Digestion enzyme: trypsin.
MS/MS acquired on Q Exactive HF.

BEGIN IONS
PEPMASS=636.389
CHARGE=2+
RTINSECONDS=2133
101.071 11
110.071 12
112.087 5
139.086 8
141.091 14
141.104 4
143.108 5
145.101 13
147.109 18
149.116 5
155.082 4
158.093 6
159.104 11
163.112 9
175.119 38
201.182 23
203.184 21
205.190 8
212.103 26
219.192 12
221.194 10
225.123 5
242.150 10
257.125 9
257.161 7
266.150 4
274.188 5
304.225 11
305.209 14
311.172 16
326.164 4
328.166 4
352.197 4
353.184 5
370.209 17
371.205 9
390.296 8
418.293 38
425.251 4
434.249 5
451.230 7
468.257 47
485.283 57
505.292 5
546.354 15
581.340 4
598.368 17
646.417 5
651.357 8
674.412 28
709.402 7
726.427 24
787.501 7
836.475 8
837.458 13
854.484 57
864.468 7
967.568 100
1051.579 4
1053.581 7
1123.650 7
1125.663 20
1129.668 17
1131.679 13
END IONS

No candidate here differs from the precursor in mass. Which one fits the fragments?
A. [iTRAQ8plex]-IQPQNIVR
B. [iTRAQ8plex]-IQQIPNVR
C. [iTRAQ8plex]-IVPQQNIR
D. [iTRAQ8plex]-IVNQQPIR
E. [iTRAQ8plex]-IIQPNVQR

B

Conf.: 99%
Fragment matches: 175.119 (y_1); 274.188 (y_2); 485.283 (y_4); 598.368 (y_5); 726.427 (y_6); 854.484 (y_7); 418.293 (b_1); 546.354 (b_2); 674.412 (b_3); 787.501 (b_4); 158.093 (y_1-NH3); 257.161 (y_2-NH3); 371.205 (y_3-NH3); 468.257 (y_4-NH3); 581.340 (y_5-NH3); 709.402 (y_6-NH3); 837.458 (y_7-NH3); 390.296 (a_1); 646.417 (a_3); 212.103 (internal-PN); 242.150 (internal-QI); 257.125 (internal-QQ); 311.172 (internal-PNV); 370.209 (internal-QQI); 101.071 (imm. Q); 112.087 (imm. R-NH3)